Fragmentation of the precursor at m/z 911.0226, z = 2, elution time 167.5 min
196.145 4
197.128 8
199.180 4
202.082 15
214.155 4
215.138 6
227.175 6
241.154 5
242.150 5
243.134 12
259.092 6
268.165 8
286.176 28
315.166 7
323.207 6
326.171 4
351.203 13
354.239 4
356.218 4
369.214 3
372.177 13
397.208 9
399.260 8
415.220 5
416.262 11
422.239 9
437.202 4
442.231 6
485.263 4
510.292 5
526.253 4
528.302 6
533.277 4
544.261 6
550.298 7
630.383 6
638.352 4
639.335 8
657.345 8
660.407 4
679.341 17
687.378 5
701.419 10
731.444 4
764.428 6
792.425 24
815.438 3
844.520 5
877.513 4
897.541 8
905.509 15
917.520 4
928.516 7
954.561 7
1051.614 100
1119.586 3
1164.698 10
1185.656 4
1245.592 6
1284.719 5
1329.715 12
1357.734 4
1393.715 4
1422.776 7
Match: TALLEELPGPVAQELIK
Confidence in the match: 0.95
Competing matches: none close
Modifications: none; Chemical formula: C83H141N19O26; Calculated mass: 1820.0295 Da; Precursor error: +0.6 ppm; Matched intensity: 52%; Order taken from the database: T1-L3, P10-V11, Q13-K17
Peaks accounted for:
ion	m/z
b_3-H2O+	268.165
b_3+	286.176
int(PGPV)	351.203
int(LLE)	356.218
int(LEE)	372.177
int(ELPG)	397.208
b_4+	399.260
int(PGPVA)	422.239
int(AQEL)	442.231
int(LLEE)	485.263
b_5-H2O+	510.292
b_5+	528.302
int(PGPVAQ)	550.298
y_5+	630.383
int(PVAQEL)	638.352
b_6-H2O+	639.335
b_6+	657.345
y_6+	701.419
y_8+	897.541
y_9+	954.561
y_10+	1051.614
y_11+	1164.698
y_13+	1422.776

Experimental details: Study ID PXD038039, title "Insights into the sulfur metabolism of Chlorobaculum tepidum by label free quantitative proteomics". Material from Chlorobaculum tepidum TLS was analysed. Conditions of this sample: material: whole cell lysate; time: 40 hours post incubation. Digestion: trypsin. Fragmented by HCD.